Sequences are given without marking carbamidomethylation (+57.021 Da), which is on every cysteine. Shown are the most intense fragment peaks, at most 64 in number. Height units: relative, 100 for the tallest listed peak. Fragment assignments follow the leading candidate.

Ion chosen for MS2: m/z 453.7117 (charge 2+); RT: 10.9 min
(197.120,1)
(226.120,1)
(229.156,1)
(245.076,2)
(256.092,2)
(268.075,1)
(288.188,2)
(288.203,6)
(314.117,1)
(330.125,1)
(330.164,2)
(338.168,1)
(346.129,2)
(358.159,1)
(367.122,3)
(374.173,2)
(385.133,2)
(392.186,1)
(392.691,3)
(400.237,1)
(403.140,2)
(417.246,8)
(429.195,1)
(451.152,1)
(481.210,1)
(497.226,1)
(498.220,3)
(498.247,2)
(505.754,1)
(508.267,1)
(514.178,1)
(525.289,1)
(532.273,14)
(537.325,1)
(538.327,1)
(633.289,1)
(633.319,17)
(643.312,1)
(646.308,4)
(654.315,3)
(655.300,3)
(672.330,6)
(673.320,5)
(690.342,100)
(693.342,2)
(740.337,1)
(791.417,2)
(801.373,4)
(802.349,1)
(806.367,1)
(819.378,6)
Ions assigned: int(DE) at 245.076; b3-H2O at 256.092; y2 at 288.203; int(DEI) at 358.159; y3 at 417.246; y4 at 532.273; y5 at 633.319; y6-H2O at 672.330; y6-NH3 at 673.320; y6 at 690.342; y7-H2O at 801.373; y7-NH3 at 802.349; y7 at 819.378
Call: SEGTDEIR [high]
Modified residues: none
Molecular formula: C35H59N11O17
Error: -0.2 ppm

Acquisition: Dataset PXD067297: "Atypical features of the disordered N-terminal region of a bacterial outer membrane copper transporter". Species sampled: Caulobacter vibrioides NA1000. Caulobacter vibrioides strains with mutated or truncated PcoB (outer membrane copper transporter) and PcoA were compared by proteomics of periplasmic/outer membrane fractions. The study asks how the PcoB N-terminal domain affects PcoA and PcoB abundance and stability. The sample: strain: NA1000; medium: PYE. Digestion enzyme: trypsin. Source instrument: timsTOF Pro.